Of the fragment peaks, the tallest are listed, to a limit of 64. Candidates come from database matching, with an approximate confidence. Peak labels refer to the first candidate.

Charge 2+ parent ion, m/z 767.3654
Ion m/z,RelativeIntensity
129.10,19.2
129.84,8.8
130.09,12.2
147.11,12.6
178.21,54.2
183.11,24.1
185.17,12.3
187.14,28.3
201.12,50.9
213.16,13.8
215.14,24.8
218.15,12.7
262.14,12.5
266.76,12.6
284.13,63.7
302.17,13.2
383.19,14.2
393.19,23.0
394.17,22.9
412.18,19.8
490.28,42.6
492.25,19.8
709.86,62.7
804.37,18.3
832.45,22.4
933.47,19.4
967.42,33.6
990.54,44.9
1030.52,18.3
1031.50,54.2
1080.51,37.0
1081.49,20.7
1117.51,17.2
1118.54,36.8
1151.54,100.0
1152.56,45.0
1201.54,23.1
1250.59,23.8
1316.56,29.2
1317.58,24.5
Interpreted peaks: y1 at 147.11, y2 at 218.15, y8 at 967.42, y9 at 1080.51, y10 at 1151.54, y11 at 1250.59, y13(2+) at 709.86, b3 at 284.13, b4 at 383.19, y1-H2O at 129.10, y1-NH3 at 130.09, y2-NH3 at 201.12, y7-NH3(2+) at 394.17
Peptide: DPAVAIYSFQSDAK with a sodium ion in place of a proton (+21.982 Da) (unlocalised)
Certainty: 0.90
Precursor neutral mass: 1532.716 Da

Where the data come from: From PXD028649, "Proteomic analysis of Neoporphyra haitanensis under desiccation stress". Material from Pyropia haitanensis was analysed. Sample details: material: thalli; treatment: hydrated (control). Protein digestion was performed with trypsin. Measured on Orbitrap Fusion Lumos (HCD).